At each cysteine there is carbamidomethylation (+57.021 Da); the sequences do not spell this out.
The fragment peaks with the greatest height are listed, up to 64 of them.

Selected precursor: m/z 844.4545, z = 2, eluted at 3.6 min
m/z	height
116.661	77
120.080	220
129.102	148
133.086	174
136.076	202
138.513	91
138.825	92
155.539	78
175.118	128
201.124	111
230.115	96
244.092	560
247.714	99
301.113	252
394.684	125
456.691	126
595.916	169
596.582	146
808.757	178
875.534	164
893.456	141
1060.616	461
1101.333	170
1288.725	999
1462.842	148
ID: DQGVDINALDVLFLR (highly likely)
Mods: none
Formula: C75H122N20O24
Explained intensity: 54%
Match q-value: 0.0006
Peak assignments: 175.12 is y(1) | 875.53 is y(7) | 1060.62 is y(9) | 1288.73 is y(11) | 244.09 is b(2) | 301.11 is b(3) | 120.08 is F immonium

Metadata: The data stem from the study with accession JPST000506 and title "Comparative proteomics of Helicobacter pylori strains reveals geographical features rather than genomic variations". Sample conditions: organism: Helicobacter pylori. Protease: trypsin.